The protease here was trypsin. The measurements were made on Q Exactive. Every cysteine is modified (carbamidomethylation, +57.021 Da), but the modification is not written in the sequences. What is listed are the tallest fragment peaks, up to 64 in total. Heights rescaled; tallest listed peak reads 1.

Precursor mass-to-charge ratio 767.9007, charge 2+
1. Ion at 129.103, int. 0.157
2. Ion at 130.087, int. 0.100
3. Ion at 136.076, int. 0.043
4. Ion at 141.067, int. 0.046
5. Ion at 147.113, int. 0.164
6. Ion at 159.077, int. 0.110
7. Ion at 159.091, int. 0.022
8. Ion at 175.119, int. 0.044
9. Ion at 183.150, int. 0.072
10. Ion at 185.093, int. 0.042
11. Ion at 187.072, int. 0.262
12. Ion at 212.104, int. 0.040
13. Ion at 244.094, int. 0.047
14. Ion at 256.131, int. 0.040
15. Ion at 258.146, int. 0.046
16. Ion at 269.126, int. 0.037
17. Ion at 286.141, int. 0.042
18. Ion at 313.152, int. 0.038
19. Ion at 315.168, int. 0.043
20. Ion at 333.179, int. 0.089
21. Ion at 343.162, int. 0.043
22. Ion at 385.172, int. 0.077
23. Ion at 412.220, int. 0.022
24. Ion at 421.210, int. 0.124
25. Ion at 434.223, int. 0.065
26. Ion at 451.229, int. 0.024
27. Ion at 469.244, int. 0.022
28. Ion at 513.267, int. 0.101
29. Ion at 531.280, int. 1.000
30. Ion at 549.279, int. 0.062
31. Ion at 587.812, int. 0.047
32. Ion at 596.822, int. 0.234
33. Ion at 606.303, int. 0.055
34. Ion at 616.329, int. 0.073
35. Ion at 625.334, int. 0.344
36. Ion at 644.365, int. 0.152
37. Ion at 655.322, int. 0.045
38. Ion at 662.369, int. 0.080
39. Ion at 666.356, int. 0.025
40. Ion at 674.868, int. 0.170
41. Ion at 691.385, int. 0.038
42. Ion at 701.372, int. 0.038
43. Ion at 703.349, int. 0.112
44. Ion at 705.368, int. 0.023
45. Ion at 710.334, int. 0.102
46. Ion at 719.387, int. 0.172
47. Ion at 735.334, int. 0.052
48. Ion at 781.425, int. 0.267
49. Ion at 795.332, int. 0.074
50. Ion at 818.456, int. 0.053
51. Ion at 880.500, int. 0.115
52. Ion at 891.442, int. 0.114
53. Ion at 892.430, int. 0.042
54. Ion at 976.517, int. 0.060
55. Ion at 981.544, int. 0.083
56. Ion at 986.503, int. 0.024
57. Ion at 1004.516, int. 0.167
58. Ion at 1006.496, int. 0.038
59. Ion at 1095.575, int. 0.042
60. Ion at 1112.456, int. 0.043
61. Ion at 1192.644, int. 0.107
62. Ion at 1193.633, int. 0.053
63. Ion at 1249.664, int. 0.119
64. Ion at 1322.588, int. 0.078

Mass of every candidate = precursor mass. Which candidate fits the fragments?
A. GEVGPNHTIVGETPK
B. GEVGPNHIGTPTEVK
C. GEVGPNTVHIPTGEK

Candidate C: GEVGPNTVHIPTGEK. Match counts for b and y ions: 13 for A, 11 for B and 19 for C.

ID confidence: 99%
Peak labels:
- y1-18, 129.103
- y1-17, 130.087
- y1, 147.113
- a2, 159.077
- b2, 187.072
- int. PN, 212.104
- int. PTG, 256.131
- a3, 258.146
- int. GPN, 269.126
- b3, 286.141
- int. PNT, 313.152
- y3-18, 315.168
- y3, 333.179
- b4, 343.162
- int. PTGE, 385.172
- int. PNTV, 412.220
- y4, 434.223
- y5-18, 513.267
- y5, 531.280
- int. PNTVH, 549.279
- y11-18^2, 587.812
- y11^2, 596.822
- y12-18^2, 616.329
- y12^2, 625.334
- y6, 644.365
- int. PNTVHI, 662.369
- y13-17^2, 666.356
- y13^2, 674.868
- y7, 781.425
- y8, 880.500
- b9, 891.442
- y9, 981.544
- b10-18, 986.503
- b10, 1004.516
- y10, 1095.575
- y11, 1192.644
- y12, 1249.664